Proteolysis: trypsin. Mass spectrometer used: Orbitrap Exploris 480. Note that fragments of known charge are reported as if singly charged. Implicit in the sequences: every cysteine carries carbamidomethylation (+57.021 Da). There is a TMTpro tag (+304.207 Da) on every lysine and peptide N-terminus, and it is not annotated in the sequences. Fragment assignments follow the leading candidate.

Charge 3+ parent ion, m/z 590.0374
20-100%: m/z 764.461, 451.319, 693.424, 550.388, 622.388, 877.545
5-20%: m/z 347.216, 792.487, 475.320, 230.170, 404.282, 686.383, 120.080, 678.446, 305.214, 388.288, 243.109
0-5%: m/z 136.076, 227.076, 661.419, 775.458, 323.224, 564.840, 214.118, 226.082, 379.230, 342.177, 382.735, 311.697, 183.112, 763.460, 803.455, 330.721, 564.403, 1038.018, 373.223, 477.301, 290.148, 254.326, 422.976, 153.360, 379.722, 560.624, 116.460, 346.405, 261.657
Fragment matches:
y1 +K: 451.319
y2 +V: 550.388
y3 +Q: 678.446
y4 +N: 792.487
b1 +V: 404.282
b2 +A: 475.320
b3 +F: 622.388
b4 +A: 693.424
b5 +A: 764.461
b6 +I: 877.545
y3-NH3: 661.419
y4-NH3: 775.458
int. VN: 214.118
int. NQ: 243.109
int. AFA: 290.148
int. VNQ: 342.177
imm F: 120.080
tag ion: 305.214
What it could be:
  VAFAAIVNQVK: 99%
Chemical formula: C70[13C]14H140N16[15N]4O20 | Error: -0.0 ppm | Share of listed intensity explained: 80% | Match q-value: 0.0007 | Precursor neutral mass: 1767.090 Da | Residues whose order the peaks leave open: none